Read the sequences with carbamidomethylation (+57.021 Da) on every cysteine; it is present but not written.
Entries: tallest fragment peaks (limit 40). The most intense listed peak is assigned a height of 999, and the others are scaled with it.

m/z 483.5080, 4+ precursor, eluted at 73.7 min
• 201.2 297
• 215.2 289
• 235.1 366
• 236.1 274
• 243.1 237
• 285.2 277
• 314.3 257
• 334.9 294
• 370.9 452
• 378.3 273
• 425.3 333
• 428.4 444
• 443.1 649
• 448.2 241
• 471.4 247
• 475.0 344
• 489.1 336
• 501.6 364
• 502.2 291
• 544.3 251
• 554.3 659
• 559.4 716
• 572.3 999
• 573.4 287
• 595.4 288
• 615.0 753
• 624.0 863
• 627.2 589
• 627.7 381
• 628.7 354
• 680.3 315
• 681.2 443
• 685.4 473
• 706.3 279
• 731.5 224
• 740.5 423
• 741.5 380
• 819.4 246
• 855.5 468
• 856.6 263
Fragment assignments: 285.2 b2, 314.3 y6++, 370.9 y7++, 428.4 y8++, 471.4 b3, 501.6 y9++, 544.3 a4, 554.3 b4-H2O, 559.4 y10++, 572.3 b4, 573.4 b4 M+1, 624.0 y11++, 680.3 y12++, 685.4 b5, 740.5 y7, 855.5 y8, 856.6 y8 M+1
Peptide call: RQWTLEDFDIGRPLGK
Confidence: near certain
Calculated monoisotopic mass: 1930.0061 Da
Precursor mass error: -1.7 ppm
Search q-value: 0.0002
Source protein: Aurora kinase A (Aurka, P97477)
Neutral mass: 1930.003 Da
Order not fixed by the main ion series: R1-Q2, G11-K16

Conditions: Species of origin: Mus musculus. Experimental condition: material: oncogene-expressing (E1A, HRas G12V) mouse embryonic fibroblasts; genotype: control shRNA (Renilla); medium: DMEM with 10% FBS. Protease: trypsin. The peptide ions were fragmented by HCD; the mass spectrometer was Orbitrap Eclipse. Expect fragment mass errors of up to 0.5 m/z.